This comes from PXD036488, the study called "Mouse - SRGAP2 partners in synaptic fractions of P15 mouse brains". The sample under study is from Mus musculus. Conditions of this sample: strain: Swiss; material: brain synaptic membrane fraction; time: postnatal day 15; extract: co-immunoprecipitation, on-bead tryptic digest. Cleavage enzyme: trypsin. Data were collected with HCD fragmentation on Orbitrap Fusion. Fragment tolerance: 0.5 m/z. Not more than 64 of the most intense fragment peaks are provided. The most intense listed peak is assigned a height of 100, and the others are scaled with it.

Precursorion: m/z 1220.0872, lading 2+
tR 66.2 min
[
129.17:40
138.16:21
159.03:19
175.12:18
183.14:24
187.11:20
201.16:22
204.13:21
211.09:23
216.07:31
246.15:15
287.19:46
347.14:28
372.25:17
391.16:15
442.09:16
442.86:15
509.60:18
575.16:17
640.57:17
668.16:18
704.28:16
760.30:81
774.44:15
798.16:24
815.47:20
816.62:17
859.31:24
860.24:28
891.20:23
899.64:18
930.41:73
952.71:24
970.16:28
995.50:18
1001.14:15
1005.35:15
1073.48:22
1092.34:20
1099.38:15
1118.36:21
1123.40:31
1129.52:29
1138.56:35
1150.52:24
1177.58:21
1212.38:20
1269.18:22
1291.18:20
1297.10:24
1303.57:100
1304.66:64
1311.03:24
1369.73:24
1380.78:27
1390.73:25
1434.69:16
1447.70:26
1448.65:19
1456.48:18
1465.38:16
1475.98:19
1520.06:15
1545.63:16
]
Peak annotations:
y13: 1303.57
y8: 760.30
y10: 930.41
y13 isotope: 1304.66
b3: 287.19
b2: 216.07
y3: 347.14
y15: 1447.70
y14: 1390.73
y9: 859.31
b12-H2O: 1118.36
y15 isotope: 1448.65
y1: 175.12
y5: 575.16
a4: 372.25
Best match: SQALSSSSDEGSPYLAVGGALDATR [0.90]
Modifications: none | Monoisotopic mass: 2438.1561 Da | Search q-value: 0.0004 | Species: Mus musculus